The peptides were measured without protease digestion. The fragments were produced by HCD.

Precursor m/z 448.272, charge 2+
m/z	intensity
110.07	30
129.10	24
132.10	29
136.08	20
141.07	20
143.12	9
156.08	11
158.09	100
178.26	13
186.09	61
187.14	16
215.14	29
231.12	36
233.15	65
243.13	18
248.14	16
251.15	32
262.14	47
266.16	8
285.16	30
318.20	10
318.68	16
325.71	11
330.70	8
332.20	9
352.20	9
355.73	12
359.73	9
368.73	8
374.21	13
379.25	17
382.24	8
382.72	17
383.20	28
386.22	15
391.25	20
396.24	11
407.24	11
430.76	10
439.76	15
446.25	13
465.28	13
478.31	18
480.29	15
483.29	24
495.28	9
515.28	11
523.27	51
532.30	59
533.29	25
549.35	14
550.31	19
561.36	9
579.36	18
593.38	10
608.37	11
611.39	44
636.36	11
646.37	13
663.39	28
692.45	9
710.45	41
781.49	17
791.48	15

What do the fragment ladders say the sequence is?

Precursor record: m/z 448.272 | charge 2+ | neutral mass 894.529 Da.

y series, reading in from the C-terminus, initial value water plus a proton (19.018):
y1 132.10: +113.08 = L/I
y2 233.15: +101.05 = T
y4 483.29: +250.14 = a gap that may be H + L/I (this step gives no order)
y5 611.39: +128.10 = K
y6 710.45: +99.06 = V
y7 781.49: +71.04 = A
Subtract the last y ion from the whole peptide (MH+): 114.05 = N

b ladder, read from the N-terminal end, beginning with a proton (1.007):
b2 186.09: +185.08 = a gap that may be A + N, or G + Q (this step gives no order)
b3 285.16: +99.07 = V
b5 550.31: +265.15 = a gap that may be H + K (this step gives no order)
b6 663.39: +113.08 = L/I
Interval from the last b ion to the full peptide (MH+ less H2O): 214.14 = a gap that may be L/I + T (this step gives no order)

b 550.31 plus y 483.29 differs from the neutral mass plus two protons by 137.06 = H

The matched sequence, NAVKHLTL, has a theoretical mass of 894.529 Da. Telling L from I takes more than these masses.

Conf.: near certain
Peak assignments: 110.07: imm(H), 132.10: y1, 158.09: a2, 186.09: b2, 215.14: y2-H2O, 233.15: y2, 251.15: int(HL), 266.16: int(KH), 285.16: b3, 332.20: b6²⁺, 355.73: y6²⁺, 374.21: b7-NH3²⁺, 379.25: int(KHL), 382.24: y7-H2O²⁺, 382.72: b7²⁺, 391.25: y7²⁺, 439.76: p-NH3²⁺, 465.28: y4-H2O, 478.31: int(VKHL), 480.29: int(KHLT), 483.29: y4, 532.30: b5-H2O, 533.29: b5-NH3, 550.31: b5, 593.38: y5-H2O, 611.39: y5, 646.37: b6-NH3, 663.39: b6, 692.45: y6-H2O, 710.45: y6, 781.49: y7